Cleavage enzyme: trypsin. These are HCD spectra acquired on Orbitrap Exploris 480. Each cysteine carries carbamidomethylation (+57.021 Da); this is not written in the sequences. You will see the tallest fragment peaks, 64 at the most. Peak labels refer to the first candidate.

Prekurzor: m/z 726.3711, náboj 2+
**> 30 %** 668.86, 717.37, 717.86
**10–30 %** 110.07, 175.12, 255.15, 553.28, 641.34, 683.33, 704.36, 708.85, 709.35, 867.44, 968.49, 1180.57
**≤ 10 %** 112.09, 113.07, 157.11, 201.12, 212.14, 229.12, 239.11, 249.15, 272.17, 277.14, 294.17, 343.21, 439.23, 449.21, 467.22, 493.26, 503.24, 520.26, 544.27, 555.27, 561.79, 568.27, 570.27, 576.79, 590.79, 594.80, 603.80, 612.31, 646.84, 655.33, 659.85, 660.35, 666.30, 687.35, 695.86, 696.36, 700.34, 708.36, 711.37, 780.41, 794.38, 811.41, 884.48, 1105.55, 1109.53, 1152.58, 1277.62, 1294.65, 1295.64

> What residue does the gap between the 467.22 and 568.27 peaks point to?
The match is threonine (T): gap 101.05, residue mass 101.05.

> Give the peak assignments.
imm. H (110.07), imm. R-NH3 (112.09), y1-H2O (157.11), y1 (175.12), a2 (201.12), b2 (229.12), TH internal (239.11), y2-NH3 (255.15), y2 (272.17), y3 (343.21), a4 (439.23), b4-H2O (449.21), b4 (467.22), y9^2 (493.26), y10-NH3^2 (553.28), b10^2 (555.27), y10^2 (561.79), b5 (568.27), b11^2 (590.79), y11-NH3^2 (603.80), y11^2 (612.31), y6 (641.34), y12-H2O^2 (659.85), y12-NH3^2 (660.35), y12^2 (668.86), precursor-H2O^2 (717.37), precursor-NH3^2 (717.86), y7-NH3 (780.41), b7-NH3 (794.38), b7 (811.41), y8-NH3 (867.44), y8 (884.48), y9-NH3 (968.49), y10-NH3 (1105.55), b10 (1109.53), a11 (1152.58), b11 (1180.57), b12 (1277.62)

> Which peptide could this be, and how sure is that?
DLTHTSRPSNAPR (0.99)